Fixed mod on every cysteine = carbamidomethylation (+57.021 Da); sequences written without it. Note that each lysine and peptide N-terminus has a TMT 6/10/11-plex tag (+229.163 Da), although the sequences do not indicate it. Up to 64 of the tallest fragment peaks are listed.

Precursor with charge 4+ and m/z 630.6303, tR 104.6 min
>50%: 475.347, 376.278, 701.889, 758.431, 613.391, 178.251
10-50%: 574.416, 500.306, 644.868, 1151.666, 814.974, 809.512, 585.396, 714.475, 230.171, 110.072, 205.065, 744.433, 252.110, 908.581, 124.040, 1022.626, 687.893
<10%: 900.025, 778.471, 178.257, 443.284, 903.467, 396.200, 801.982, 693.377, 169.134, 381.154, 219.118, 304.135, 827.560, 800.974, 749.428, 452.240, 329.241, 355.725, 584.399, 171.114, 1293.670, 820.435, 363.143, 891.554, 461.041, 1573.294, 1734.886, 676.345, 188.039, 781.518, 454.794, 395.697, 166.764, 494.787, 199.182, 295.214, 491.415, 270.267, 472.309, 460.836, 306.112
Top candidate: VNGLPVVNEHNLLIGM[Oxidation]VVK
Estimated probability: 99%
PTMs: oxidation on M16 | Explained intensity: 78% | Cleavages seen: 17 of 18 | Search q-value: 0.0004 | Observed mass: 2518.492 Da | Stretches of unproven order: P5-V6
Identified fragments:
| m/z | ion |
|---|---|
| 376.278 | y1 |
| 475.347 | y2 |
| 574.416 | y3 |
| 778.471 | y5 |
| 891.554 | y6 |
| 329.241 | b1 |
| 443.284 | b2 |
| 500.306 | b3 |
| 613.391 | b4 |
| 809.512 | b6 |
| 908.581 | b7 |
| 1022.626 | b8 |
| 1151.666 | b9 |
| 644.868 | b10++ |
| 701.889 | b11++ |
| 758.431 | b12++ |
| 814.974 | b13++ |
| 900.025 | b15++ |
| 714.475 | y5-CH4SO |
| 827.560 | y6-CH4SO |
| 693.377 | b11-NH3++ |
| 472.309 | a3 |
| 585.396 | a4 |
| 781.518 | a6 |
| 171.114 | internal-GL |
| 205.065 | internal-GM[Oxidation] |
| 252.110 | internal-HN |
| 304.135 | internal-GM[Oxidation]V |
| 363.143 | internal-NEH-H2O |
| 381.154 | internal-NEH |
| 676.345 | internal-PVVNEH |
| 110.072 | imm H |
| 230.171 | cleaved tag |

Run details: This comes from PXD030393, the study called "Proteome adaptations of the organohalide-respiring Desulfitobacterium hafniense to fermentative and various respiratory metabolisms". The origin of the sample is Desulfitobacterium hafniense DCB-2. Proteins were cut into peptides with trypsin. These are HCD spectra acquired on Orbitrap Fusion Lumos.